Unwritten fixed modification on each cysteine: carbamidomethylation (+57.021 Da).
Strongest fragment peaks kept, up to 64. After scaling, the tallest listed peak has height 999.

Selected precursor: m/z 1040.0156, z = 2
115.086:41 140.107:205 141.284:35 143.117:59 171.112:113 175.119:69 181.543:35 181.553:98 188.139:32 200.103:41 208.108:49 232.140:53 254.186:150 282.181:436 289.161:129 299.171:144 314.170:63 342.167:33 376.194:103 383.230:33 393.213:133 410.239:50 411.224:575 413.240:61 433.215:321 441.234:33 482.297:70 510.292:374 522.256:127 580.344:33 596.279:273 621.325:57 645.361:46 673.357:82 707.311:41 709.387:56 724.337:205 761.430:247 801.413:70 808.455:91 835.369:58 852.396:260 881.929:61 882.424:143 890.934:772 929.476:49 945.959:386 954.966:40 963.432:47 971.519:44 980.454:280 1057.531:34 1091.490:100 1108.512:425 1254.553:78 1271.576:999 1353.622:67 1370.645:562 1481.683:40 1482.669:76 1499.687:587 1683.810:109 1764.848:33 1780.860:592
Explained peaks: 175.119 [y1 +R]; 232.140 [y2 +G]; 289.161 [y3 +G]; 376.194 [y4 +S]; 433.215 [y5 +G]; 596.279 [y6 +Y]; 724.337 [y7 +Q]; 852.396 [y8 +Q]; 980.454 [y9 +Q]; 1108.512 [y10 +Q]; 1271.576 [y11 +Y]; 1370.645 [y12 +V]; 1499.687 [y13 +E]; 1683.810 [y14 +K[Propionyl]]; 1780.860 [y15 +P]; 890.934 [y15++]; 954.966 [y16++ +Q]; 171.112 [b2 +VA]; 299.171 [b3 +Q]; 580.344 [b5 +PK[Propionyl]]; 709.387 [b6 +E]; 808.455 [b7 +V]; 971.519 [b8 +Y]; 707.311 [y7-NH3]; 835.369 [y8-NH3]; 963.432 [y9-NH3]; 1091.490 [y10-NH3]; 1254.553 [y11-NH3]; 1353.622 [y12-NH3]; 1481.683 [y13-H2O]; 1482.669 [y13-NH3]; 881.929 [y15-H2O++]; 882.424 [y15-NH3++]; 945.959 [y16-H2O++]; 143.117 [a2]; 200.103 [AQ internal]; 254.186 [PK[Propionyl]-CO internal]; 282.181 [PK[Propionyl] internal]; 314.170 [K[Propionyl]E internal]; 393.213 [PK[Propionyl]E-H2O internal]; 410.239 [QPK[Propionyl] internal]; 411.224 [PK[Propionyl]E internal]; 413.240 [K[Propionyl]EV internal]; 510.292 [PK[Propionyl]EV internal]; 673.357 [PK[Propionyl]EVY internal]; 801.413 [PK[Propionyl]EVYQ internal]
Proposed sequence: VAQPK[Propionyl]EVYQQQQYGSGGR
Assignment confidence: strong, 90%
Intensity explained: 88%; Bond coverage: 16 of 17; Protein match: Heterogeneous nuclear ribonucleoprotein A/B (HNRNPAB, Q99729); Species: Homo sapiens; Stretches of unproven order: V1-A2

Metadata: Species in the dataset: Escherichia coli and Homo sapiens. Sample conditions: strain: A549; material: cells; treatment: 4% formaldehyde fixation; dose: 1 mM labeling reagent; time: 30 min labeling; medium: Ham's F-12K with 10% FBS. Cleavage enzyme: trypsin. Spectra were recorded on Orbitrap Eclipse using HCD fragmentation.